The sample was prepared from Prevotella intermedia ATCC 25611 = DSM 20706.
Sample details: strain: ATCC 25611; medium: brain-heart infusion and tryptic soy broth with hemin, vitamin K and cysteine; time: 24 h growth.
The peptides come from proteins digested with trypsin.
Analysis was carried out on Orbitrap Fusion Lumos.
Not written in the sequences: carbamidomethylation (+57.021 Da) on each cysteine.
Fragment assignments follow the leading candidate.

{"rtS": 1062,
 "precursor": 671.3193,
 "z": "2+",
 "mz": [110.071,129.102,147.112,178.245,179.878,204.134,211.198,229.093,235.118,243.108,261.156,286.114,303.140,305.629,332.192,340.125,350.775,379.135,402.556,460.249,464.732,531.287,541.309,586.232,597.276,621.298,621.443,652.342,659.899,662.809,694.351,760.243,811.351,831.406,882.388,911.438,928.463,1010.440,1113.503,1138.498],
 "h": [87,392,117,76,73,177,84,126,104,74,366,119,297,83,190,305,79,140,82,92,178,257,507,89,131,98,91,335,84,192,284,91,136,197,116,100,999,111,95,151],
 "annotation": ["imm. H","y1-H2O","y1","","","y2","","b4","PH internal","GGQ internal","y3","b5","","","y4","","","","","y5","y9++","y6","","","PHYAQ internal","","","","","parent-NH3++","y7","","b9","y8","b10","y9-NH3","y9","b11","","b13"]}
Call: GGGGGQPHYAQAGGK
Chance of being right: 99%
PTMs: none
Elemental formula: C56H84N20O19
Mass error: +1.4 ppm
Matched intensity: 64%
Cleavages seen: 11 of 14
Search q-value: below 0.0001
Protein: Alanine--tRNA ligase (alaS, A0AAD1BIR5)
Position in protein: 869-883
Organism: Prevotella intermedia
Precursor neutral mass: 1340.624 Da
Stretches of unproven order: none